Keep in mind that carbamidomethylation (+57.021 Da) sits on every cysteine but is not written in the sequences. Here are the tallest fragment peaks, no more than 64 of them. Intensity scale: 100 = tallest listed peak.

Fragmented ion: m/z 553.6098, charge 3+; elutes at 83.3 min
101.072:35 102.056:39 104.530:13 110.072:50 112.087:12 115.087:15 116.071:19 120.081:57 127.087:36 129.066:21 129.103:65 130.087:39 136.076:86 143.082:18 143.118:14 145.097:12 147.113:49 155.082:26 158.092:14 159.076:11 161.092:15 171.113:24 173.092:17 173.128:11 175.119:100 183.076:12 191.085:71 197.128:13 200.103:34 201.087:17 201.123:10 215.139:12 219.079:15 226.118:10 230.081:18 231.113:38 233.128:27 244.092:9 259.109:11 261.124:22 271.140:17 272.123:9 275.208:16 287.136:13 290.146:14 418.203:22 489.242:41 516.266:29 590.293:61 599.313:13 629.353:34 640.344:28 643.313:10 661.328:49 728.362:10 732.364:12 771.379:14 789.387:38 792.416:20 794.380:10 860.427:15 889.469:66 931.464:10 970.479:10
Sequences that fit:
1. LGSAAQAEAAGAATAQDR | firm
Modified residues: none | Elemental formula: C66H111N23O27 | Precursor error: +3.4 ppm | Explained intensity: 37% | Bond coverage: 12 of 17 | Observed mass: 1657.808 Da | Order taken from the database: L1-G2, S3-A7
Peaks accounted for: 101.072 = Imm-Q, 102.056 = Imm-E, 112.087 = Imm-R-NH3, 143.118 = a2, 158.092 = y1-NH3, 171.113 = b2, 175.119 = y1, 200.103 = internal-AAG, 271.140 = internal-AAQ, 272.123 = internal-AEA, 287.136 = y5-NH3 2+, 290.146 = y2, 418.203 = y3, 489.242 = y4, 590.293 = y5, 599.313 = b7, 643.313 = y6-H2O, 661.328 = y6, 728.362 = b8, 732.364 = y7, 771.379 = y8-H2O, 789.387 = y8, 860.427 = y9, 931.464 = y10
Likely interfering peptide: M[+15.9949]APYIFGHR, charge 2, m/z 554.27; its peaks: 219.079 = b2, 516.266 = y4, 629.353 = y5, 792.416 = y6, 889.469 = y7

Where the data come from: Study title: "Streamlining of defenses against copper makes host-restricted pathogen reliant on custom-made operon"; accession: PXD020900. The biological material was derived from Bordetella bronchiseptica. Digestion: trypsin. The spectra were recorded on Q Exactive.